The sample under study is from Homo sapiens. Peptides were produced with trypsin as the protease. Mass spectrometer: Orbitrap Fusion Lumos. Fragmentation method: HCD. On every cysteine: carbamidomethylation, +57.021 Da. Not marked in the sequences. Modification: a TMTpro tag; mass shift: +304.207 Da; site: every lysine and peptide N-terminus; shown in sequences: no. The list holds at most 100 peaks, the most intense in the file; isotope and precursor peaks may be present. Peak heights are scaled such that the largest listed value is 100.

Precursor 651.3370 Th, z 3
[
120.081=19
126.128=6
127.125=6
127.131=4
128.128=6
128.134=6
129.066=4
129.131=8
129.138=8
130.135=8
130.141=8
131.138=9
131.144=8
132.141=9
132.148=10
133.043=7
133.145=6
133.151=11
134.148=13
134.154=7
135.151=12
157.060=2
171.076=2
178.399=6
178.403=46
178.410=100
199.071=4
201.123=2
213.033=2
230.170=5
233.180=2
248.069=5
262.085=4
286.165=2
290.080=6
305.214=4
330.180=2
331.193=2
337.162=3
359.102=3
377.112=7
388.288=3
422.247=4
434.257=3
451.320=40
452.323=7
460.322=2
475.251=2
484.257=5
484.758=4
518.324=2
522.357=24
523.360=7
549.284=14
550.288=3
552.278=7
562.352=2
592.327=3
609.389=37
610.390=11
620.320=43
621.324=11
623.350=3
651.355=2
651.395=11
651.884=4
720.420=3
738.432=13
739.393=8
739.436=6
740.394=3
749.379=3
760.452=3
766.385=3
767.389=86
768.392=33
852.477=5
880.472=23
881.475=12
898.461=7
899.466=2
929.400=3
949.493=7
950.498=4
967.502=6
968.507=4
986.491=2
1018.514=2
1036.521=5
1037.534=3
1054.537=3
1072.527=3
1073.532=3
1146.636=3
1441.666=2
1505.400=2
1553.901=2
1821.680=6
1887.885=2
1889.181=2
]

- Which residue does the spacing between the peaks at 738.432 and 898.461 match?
  Here the gap is 160.029, a match for cysteine (C) with carbamidomethylation with its residue mass of 160.031.

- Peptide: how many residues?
  Its length is 12 residues.

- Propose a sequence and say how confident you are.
  EDAFISSCESAK (prob. 99%)

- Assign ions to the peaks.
  imm(F) 120.08 | reporter 126.13 | reporter 127.13 | reporter 127.13 | reporter 128.13 | reporter 128.13 | reporter 129.13 | reporter 129.14 | reporter 130.14 | reporter 130.14 | reporter 131.14 | reporter 131.14 | reporter 132.14 | reporter 132.15 | imm(C(cam)) 133.04 | reporter 133.15 | reporter 133.15 | reporter 134.15 | reporter 134.15 | reporter 135.15 | IS internal 201.12 | SC internal 248.07 | CE-CO internal 262.09 | CE internal 290.08 | tag ion 305.21 | SCE-H2O internal 359.10 | SCE internal 377.11 | b(1) 434.26 | y(1) 451.32 | y(1) iso1 452.32 | y(2) 522.36 | y(2) iso1 523.36 | b(2) 549.28 | b(2) iso1 550.29 | a(3) 592.33 | y(3) 609.39 | y(3) iso1 610.39 | b(3) 620.32 | b(3) iso1 621.32 | y(4)-H2O 720.42 | y(4) 738.43 | a(4) 739.39 | y(4) iso1 739.44 | a(4) iso1 740.39 | b(4)-H2O 749.38 | b(4) 767.39 | b(4) iso1 768.39 | a(5) 852.48 | b(5) 880.47 | b(5) iso1 881.48 | y(5) 898.46 | y(5) iso1 899.47 | b(6)-H2O 949.49 | b(6)-H2O iso1 950.50 | b(6) 967.50 | b(6) iso1 968.51 | b(7)-H2O 1036.52 | b(7) 1054.54 | y(7) 1072.53 | y(7) iso1 1073.53

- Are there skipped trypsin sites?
  None.

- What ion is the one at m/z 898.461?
  The signal at m/z 898.461 corresponds to y(5), namely the last 5 residues (CESAK), charge 1+.